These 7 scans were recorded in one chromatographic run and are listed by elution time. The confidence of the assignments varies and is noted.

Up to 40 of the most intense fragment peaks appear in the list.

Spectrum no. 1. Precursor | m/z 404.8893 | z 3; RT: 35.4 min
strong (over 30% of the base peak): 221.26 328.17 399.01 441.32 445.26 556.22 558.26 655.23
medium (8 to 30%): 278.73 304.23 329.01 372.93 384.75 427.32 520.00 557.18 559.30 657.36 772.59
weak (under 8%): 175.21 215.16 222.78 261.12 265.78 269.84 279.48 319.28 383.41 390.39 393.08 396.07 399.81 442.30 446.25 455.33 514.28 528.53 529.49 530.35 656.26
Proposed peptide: [TMT6plex]-VQVTDHER
Conf.: 0.98
Calculated mass: 1211.6461 Da
Backbone bonds with an ion: 4 of 7
Marked peaks: 556.22 y4 | 399.01 parent-H2O+++ | 441.32 y3 | 221.26 y3++ | 278.73 y4++ | 557.18 y4 isotope | 772.59 b5 | 520.00 b7++ | 304.23 y2 | 657.36 y5 or b4 | 175.21 y1 | 455.33 b6++ | 528.53 a3 | 442.30 y3 isotope

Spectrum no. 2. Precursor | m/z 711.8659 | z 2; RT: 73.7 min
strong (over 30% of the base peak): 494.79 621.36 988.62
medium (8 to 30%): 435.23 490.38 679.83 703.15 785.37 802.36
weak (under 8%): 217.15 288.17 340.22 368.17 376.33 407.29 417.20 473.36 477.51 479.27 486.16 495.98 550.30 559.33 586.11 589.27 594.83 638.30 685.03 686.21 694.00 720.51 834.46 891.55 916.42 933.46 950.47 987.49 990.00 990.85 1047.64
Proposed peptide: FSAEPGNVMNK[TMT6plex]
Conf.: 0.99
Calculated mass: 1421.7176 Da
Backbone bonds with an ion: 10 of 10
Marked peaks: 494.79 y7++ | 988.62 y7 | 621.36 y3 | 703.15 parent-H2O++ | 435.23 b4 | 490.38 y2 | 802.36 b8 | 785.37 b8-NH3 | 559.33 y8++ | 288.17 b3-H2O | 473.36 y2-NH3 | 594.83 y9++ | 376.33 y1 | 720.51 y4 | 407.29 a4 | 933.46 b9 | 891.55 y6 | 834.46 y5 | 217.15 b2-H2O | 417.20 b4-H2O | 638.30 y10++ | 916.42 b9-NH3 | 589.27 b6

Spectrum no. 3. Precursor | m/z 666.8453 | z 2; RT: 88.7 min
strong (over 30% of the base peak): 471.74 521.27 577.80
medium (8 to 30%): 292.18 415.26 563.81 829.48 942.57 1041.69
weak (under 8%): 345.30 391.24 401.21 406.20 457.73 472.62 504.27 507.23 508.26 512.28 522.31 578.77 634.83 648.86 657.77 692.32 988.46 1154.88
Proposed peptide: [TMT6plex]-DYPSHIVIC[Carbamidomethyl]
Conf.: 0.99
Calculated mass: 1331.6747 Da
Backbone bonds with an ion: 6 of 8
Marked peaks: 521.27 b7++ | 577.80 b8++ | 471.74 b6++ | 415.26 b5++ | 1041.69 b7 | 942.57 b6 | 292.18 y2 | 829.48 b5 | 657.77 parent-H2O++ | 391.24 y3 | 692.32 b4 | 345.30 b1

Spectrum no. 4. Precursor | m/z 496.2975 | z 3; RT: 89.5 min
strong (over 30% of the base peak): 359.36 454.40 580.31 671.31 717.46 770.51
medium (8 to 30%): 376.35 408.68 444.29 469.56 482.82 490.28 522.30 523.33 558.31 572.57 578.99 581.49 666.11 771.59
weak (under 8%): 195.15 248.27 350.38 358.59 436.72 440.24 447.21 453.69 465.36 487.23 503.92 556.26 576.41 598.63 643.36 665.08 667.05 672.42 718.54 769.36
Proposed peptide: [TMT6plex]-VN[Deamidated]NIVHGFK[TMT6plex]
Conf.: 0.95
Calculated mass: 1485.8709 Da
Backbone bonds with an ion: 7 of 8
Marked peaks: 359.36 y4++ | 580.31 y3 | 770.51 b5 | 454.40 b6++ | 671.31 b4 | 717.46 y4 | 482.82 b7++ | 523.33 y2 | 558.31 b3 | 376.35 y1 | 771.59 b5 isotope | 522.30 y7++ | 581.49 y3 isotope | 444.29 b2 | 490.28 parent-H2O+++ | 408.68 y5++ | 465.36 y6++ | 672.42 b4 isotope | 556.26 b8++ | 718.54 y4 isotope

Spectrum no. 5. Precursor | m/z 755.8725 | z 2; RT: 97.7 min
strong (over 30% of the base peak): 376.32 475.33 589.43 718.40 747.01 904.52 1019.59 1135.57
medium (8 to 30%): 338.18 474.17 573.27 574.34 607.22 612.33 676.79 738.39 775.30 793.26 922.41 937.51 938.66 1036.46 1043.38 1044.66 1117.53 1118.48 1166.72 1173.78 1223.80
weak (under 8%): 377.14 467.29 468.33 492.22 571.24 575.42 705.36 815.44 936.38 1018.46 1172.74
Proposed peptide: TGEGFDWENVK[TMT6plex]
Conf.: 0.99
Calculated mass: 1509.7303 Da
Backbone bonds with an ion: 10 of 10
Marked peaks: 589.43 y3 | 376.32 y1 | 904.52 y5 | 718.40 y4 | 1019.59 y6 | 747.01 parent-H2O++ | 1135.57 b10 | 475.33 y2 | 607.22 b6 | 922.41 b8 | 1118.48 b10-NH3 | 775.30 b7-H2O | 1223.80 y8 | 793.26 b7 | 474.17 b5-H2O | 1117.53 b10-H2O | 676.79 y9++ | 1036.46 b9 | 612.33 y8++ | 1166.72 y7 | 492.22 b5 | 705.36 y10++ | 377.14 y1 isotope | 1018.46 b9-H2O

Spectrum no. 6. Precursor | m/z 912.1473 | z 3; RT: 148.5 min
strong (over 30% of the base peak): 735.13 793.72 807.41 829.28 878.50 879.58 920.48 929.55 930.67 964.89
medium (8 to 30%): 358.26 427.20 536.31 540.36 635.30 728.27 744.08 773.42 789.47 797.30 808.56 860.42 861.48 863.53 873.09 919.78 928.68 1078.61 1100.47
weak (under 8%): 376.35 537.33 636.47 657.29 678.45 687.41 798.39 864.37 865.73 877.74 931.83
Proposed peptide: [TMT6plex]-M[Oxidation]PEAVGVPMESIVASIAN[Deamidated]GVC[Carbamidomethyl]K[TMT6plex]
Conf.: 0.85
Calculated mass: 2733.4157 Da
Backbone bonds with an ion: 11 of 21
Marked peaks: 929.55 b7 | 878.50 y6 | 793.72 b13++ | 735.13 b12-H2O++ | 964.89 b17++ | 879.58 y6 isotope | 807.41 y5 | 930.67 b7 isotope | 829.28 b14++ | 860.42 y6-H2O | 536.31 y2 | 1100.47 b20++ | 744.08 b12++ | 635.30 y3 | 808.56 y5 isotope | 863.53 b15-H2O++ | 789.47 y13++ or y5-H2O | 773.42 b5 | 1078.61 y8 | 358.26 y1-H2O | 678.45 b11-H2O++ | 636.47 y3 isotope | 657.29 b4-NH3 | 687.41 b11++ | 537.33 y2 isotope | 376.35 y1

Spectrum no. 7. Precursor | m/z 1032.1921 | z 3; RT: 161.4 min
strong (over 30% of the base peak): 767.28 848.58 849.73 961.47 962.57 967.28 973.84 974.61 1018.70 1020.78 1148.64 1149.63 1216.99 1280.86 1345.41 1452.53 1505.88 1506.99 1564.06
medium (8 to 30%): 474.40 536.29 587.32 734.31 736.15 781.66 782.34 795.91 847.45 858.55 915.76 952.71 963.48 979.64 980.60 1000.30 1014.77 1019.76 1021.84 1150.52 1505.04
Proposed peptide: [TMT6plex]-IMLFINGPC[Carbamidomethyl]TQGPGMVLGSNLQETMR as its M+1 isotope
Conf.: 0.75
Lower-ranked matches: [TMT6plex]-IMLFINGPC[Carbamidomethyl]TQGPGMVLGSN[Deamidated]LQETMR - 0.05
The extra dalton could be deamidation or an isotope peak.
Marked peaks, taking the likeliest candidate: 767.28 y14++ | 1148.64 y10 | 973.84 b16++ | 961.47 b6 | 1018.70 b7 | 781.66 b12++ | 847.45 b5 | 536.29 y4 | 1505.04 b11 | 587.32 b3 | 734.31 b4 | 858.55 b14++ | 474.40 b2

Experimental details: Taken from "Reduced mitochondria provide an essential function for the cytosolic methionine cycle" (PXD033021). Species sampled: Paratrimastix pyriformis. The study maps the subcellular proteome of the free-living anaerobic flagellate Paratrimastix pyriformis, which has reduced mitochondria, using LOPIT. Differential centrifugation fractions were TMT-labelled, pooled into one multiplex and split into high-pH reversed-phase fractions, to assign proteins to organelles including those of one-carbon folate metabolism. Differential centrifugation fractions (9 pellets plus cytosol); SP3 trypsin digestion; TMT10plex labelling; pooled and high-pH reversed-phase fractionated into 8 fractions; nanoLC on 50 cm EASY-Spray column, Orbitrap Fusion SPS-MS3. Peptides were produced with trypsin as the protease. Recorded with CID fragmentation (instrument: Orbitrap Fusion). Fragment m/z values are accurate only to about 0.5.